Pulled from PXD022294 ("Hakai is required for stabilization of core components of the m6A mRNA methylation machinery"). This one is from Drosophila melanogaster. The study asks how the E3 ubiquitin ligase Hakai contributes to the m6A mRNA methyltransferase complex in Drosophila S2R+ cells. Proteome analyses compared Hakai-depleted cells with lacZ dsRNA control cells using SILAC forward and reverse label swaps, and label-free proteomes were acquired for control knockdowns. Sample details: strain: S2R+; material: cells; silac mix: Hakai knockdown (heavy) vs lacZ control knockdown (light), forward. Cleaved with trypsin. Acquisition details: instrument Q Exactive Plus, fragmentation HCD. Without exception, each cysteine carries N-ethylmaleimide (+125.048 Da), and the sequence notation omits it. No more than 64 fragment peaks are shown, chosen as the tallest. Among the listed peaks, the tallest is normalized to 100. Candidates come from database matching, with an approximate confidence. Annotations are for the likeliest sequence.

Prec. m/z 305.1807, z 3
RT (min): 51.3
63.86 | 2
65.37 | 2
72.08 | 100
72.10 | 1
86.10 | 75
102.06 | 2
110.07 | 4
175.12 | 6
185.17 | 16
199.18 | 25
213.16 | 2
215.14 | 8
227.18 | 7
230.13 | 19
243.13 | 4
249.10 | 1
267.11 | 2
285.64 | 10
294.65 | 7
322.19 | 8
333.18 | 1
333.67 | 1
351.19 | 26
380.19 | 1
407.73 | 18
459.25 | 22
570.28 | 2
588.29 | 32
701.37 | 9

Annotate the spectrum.
175.12  y1 +R
322.19  y2 +F
459.25  y3 +H
230.13  y3++
588.29  y4 +E
294.65  y4++
701.37  y5 +L
351.19  y5++
407.73  y6++ +L
213.16  b2 +VL
570.28  y4-H2O
285.64  y4-H2O++
185.17  a2
199.18  internal LL-CO
215.14  internal LE-CO
227.18  internal LL
243.13  internal LE
249.10  internal EH-H2O
267.11  internal EH
380.19  internal LEH
72.08  immonium V
86.10  immonium L/I
102.06  immonium E
110.07  immonium H

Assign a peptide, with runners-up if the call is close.
VLLEHFR (confidence 99%)

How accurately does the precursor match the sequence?
The expected m/z is 305.1800, making the error +2.3 ppm.

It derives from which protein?
Endoplasmic reticulum lectin 1 (Dmel\CG6766, Q9VKC7), residues 308 to 314; number of other genes with the same peptide: 1.

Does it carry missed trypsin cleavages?
No missed cleavages.